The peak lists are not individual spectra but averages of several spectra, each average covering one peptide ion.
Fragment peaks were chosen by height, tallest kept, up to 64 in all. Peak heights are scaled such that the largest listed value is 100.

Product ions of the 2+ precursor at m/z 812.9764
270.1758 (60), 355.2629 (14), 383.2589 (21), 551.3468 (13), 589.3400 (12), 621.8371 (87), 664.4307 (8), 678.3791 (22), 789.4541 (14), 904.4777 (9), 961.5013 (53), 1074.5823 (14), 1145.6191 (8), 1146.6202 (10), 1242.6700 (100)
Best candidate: AVVIPAIGDSLGIMLR 0.99
Chemical formula: C73H129N19O20S
Explained peaks:
- b3, 270.1758
- a4, 355.2629
- b4, 383.2589
- b6, 551.3468
- y5, 589.3400
- y12++, 621.8371
- b7, 664.4307
- y13++, 678.3791
- y7, 789.4541
- y8, 904.4777
- y9, 961.5013
- y10, 1074.5823
- y11, 1145.6191
- y11 iso1, 1146.6202
- y12, 1242.6700

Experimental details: Derived from Zea mays. Ions fragmented via CID.